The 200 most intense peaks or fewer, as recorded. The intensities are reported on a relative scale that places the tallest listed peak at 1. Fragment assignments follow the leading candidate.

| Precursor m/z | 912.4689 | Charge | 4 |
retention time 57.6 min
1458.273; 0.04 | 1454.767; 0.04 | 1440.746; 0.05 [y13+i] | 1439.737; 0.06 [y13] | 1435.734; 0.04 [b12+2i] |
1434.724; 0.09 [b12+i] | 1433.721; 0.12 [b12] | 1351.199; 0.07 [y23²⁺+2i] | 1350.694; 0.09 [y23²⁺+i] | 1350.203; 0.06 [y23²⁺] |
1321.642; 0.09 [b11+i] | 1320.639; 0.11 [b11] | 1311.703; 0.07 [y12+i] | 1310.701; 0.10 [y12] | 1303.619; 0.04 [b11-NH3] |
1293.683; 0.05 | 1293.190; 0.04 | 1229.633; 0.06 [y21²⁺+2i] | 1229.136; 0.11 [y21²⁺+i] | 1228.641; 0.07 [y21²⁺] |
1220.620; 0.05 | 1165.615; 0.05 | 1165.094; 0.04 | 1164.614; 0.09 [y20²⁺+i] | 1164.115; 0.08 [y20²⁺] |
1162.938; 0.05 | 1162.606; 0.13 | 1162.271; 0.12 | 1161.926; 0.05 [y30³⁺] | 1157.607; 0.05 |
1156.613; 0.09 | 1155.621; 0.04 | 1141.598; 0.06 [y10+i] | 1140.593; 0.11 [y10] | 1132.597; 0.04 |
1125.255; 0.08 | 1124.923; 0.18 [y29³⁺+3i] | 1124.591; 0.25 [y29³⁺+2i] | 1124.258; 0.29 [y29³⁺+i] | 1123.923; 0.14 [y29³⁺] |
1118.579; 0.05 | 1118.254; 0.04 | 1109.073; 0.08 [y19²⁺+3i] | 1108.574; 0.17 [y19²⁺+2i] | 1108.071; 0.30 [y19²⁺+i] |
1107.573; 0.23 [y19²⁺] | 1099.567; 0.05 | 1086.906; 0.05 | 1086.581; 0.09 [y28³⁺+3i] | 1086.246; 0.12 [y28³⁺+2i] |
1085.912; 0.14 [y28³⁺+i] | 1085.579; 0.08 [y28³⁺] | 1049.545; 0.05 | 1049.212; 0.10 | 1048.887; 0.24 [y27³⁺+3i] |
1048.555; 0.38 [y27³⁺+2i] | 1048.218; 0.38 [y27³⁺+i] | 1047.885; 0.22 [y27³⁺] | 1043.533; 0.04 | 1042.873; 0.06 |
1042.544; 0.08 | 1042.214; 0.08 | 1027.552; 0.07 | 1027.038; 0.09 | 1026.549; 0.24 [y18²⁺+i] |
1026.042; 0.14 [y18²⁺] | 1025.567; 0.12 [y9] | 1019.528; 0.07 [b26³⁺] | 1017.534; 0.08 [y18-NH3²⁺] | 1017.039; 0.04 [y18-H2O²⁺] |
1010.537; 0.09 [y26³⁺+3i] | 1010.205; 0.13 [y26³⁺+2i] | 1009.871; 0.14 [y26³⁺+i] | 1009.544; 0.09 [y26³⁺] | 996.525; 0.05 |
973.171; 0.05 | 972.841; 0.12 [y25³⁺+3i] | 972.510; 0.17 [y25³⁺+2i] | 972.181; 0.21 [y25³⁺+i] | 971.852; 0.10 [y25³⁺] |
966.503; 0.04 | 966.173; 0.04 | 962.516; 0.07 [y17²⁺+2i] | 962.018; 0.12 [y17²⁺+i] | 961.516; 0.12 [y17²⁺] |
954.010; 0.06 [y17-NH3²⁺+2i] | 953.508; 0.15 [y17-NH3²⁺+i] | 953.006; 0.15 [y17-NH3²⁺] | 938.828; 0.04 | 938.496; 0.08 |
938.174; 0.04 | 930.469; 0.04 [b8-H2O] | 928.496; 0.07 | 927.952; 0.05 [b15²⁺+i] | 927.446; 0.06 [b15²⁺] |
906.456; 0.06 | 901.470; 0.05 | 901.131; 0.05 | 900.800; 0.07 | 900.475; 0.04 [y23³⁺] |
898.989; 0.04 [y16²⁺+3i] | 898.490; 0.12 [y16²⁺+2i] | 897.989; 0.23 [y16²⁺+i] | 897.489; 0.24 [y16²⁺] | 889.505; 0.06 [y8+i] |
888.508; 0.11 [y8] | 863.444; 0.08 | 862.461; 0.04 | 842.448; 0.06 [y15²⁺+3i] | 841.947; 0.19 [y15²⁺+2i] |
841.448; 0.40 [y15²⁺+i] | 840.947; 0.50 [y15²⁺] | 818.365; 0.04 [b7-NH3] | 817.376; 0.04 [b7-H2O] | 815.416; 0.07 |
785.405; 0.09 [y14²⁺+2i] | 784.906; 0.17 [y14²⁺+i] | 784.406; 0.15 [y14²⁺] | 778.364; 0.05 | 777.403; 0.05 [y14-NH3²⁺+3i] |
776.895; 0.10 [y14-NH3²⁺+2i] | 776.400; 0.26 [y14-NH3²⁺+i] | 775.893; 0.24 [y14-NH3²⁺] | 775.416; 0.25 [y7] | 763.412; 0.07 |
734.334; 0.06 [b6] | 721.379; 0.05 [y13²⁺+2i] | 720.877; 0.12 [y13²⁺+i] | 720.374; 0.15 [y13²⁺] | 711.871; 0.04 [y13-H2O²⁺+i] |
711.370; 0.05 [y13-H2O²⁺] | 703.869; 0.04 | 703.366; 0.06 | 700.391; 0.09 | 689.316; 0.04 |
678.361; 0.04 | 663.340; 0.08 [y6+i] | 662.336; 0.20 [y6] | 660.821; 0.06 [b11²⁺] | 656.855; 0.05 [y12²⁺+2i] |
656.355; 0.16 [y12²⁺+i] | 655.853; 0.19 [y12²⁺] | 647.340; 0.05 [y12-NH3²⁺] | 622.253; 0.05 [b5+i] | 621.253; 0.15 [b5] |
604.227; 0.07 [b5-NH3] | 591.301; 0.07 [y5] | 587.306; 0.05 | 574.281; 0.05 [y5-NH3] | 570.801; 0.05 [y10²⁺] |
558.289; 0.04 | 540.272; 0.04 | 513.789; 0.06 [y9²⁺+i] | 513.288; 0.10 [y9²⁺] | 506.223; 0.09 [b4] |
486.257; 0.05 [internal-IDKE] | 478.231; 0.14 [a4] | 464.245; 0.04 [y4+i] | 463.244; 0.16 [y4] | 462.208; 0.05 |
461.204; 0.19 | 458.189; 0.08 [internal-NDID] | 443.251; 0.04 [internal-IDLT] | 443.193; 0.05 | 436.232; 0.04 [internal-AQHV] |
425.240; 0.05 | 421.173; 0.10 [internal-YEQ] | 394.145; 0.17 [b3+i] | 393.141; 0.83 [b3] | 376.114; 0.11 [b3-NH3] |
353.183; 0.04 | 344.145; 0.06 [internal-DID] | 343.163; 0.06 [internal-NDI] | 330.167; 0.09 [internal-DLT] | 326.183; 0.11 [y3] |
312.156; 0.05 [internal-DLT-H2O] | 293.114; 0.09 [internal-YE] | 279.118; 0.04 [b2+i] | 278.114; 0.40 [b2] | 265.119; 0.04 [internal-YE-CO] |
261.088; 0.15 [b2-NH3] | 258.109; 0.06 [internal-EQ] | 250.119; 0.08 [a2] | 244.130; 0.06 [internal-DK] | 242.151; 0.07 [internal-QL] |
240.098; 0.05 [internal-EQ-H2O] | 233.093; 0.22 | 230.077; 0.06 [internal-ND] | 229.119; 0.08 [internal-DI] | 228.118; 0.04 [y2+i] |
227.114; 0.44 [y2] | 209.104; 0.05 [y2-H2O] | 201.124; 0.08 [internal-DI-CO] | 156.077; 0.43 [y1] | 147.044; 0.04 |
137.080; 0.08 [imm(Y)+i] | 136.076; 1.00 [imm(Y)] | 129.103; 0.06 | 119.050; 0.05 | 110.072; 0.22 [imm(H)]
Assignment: YNDIDLTIDKEIYEQLLQEGIDHLLAQHVAH
Reliability: 99%
Mods: none
Chemical formula: C163H252N42O53
Theoretical neutral mass: 3645.8315 Da
Precursor error: +4.1 ppm
Share of listed intensity explained: 83%
Order not fixed by the main ion series: T7-I8, D9-K10, G20-I21

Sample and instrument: The sample material stems from Homo sapiens. Fragmentation was carried out by HCD.